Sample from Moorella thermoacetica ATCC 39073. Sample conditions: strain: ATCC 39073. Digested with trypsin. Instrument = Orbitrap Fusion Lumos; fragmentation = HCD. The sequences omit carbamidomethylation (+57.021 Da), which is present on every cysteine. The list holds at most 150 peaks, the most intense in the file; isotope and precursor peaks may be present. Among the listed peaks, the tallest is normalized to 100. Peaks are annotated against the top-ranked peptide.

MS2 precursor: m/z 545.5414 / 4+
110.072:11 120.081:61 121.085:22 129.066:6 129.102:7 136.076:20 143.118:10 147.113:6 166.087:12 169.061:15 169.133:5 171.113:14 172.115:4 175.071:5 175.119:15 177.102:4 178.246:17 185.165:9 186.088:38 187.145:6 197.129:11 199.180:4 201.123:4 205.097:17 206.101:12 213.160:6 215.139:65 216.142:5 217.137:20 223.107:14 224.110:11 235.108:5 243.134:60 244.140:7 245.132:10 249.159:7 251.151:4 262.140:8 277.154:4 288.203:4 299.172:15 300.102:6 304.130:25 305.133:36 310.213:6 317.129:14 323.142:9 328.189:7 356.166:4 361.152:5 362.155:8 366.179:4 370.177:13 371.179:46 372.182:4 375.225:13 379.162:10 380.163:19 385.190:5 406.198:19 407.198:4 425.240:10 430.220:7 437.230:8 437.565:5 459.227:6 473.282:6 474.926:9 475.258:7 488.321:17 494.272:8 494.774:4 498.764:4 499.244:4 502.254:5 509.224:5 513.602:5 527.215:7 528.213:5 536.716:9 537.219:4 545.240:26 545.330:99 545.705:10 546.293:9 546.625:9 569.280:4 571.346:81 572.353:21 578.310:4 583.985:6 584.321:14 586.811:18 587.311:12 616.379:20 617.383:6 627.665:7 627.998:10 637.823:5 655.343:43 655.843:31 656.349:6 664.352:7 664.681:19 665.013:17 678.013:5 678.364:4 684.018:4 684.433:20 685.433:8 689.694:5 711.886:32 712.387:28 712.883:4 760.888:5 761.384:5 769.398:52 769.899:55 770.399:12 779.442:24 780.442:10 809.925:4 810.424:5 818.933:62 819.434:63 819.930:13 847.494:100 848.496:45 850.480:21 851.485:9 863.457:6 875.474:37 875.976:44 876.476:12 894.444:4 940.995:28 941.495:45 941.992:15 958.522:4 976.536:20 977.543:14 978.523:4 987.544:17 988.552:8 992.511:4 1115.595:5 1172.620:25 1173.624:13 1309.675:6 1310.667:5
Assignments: {"819.434": "y14^2+i", "818.933": "y14^2", "769.899": "y13^2+i", "769.398": "y13^2", "941.495": "y16^2+i", "875.976": "y15^2+i", "655.343": "y11^2", "875.474": "y15^2", "711.886": "y12^2", "655.843": "y11^2+i", "940.995": "y16^2", "712.387": "y12^2+i", "1172.620": "y10", "779.442": "y6", "850.480": "y7", "616.379": "y5", "136.076": "imm Y", "586.811": "y10^2", "488.321": "y4", "987.544": "y8", "175.119": "y1", "299.172": "b3", "941.992": "y16^2+2i", "317.129": "int. GQM", "171.113": "b2", "819.930": "y14^2+2i", "1173.624": "y10+i", "876.476": "y15^2+2i", "770.399": "y13^2+2i", "587.311": "y10^2+i", "110.072": "imm H", "627.998": "y16^3+i", "143.118": "a2", "780.442": "y6+i", "379.162": "int. YQS", "851.485": "y7+i", "474.926": "y12^3", "494.272": "y8^2", "437.230": "y11^3", "988.552": "y8+i", "475.258": "y12^3+i", "328.189": "int. LVD", "627.665": "y16^3", "1309.675": "y11", "617.383": "y5+i", "583.985": "y15^3", "459.227": "int. MLVD", "656.349": "y11^2+2i", "1115.595": "y9", "760.888": "y13-NH3^2", "761.384": "y13-NH3^2+i", "810.424": "y14-NH3^2", "1310.667": "y11+i", "361.152": "int. YQS-H2O", "437.565": "y11^3+i", "712.883": "y12^2+2i", "172.115": "b2+i", "288.203": "y2", "809.925": "y14-H2O^2", "494.774": "y8^2+i", "366.179": "int. DIH"}
Interpretation: IGQMLVDIHGQHAYQSLLR
P(correct): 99%
Mods: none
Share of listed intensity explained: 43%
Bond coverage: 16 of 18